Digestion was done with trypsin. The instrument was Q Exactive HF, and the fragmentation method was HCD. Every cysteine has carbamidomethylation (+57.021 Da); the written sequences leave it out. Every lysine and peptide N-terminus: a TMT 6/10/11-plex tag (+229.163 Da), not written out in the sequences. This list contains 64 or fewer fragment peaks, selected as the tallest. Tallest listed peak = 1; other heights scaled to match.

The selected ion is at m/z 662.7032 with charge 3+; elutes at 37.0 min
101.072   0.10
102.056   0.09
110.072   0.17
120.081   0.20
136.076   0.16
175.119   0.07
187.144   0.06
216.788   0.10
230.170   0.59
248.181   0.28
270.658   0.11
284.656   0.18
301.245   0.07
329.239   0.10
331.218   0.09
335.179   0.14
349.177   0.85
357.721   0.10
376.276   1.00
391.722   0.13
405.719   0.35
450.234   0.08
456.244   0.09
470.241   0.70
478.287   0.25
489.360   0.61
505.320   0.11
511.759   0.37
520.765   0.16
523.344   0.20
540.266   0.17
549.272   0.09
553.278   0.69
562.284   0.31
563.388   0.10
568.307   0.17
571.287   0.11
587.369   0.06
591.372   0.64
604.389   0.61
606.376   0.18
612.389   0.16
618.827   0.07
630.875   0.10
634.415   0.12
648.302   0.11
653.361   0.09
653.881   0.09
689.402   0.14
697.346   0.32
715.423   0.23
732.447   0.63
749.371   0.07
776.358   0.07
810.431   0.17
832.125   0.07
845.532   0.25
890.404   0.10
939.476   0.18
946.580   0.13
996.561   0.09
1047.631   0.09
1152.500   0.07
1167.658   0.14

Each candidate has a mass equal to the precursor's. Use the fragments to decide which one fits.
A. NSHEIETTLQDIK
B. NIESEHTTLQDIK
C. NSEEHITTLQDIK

Answer: A

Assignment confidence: 99%
Marked peaks: 101.07 [imm. Q] | 102.06 [imm. E] | 110.07 [imm. H] | 230.17 [whole tag] | 284.66 [b3++] | 349.18 [b4++] | 357.72 [y4-H2O++] | 376.28 [y1] | 405.72 [b5++] | 470.24 [b6++] | 489.36 [y2] | 511.76 [b7-H2O++] | 520.77 [b7++] | 562.28 [b8-H2O++] | 568.31 [b3] | 571.29 [b8++] | 604.39 [y3] | 618.83 [b9-H2O++] | 697.35 [b4] | 715.42 [y4-NH3] | 732.45 [y4] | 749.37 [b11++] | 810.43 [b5] | 845.53 [y5] | 939.48 [b6] | 946.58 [y6] | 1047.63 [y7]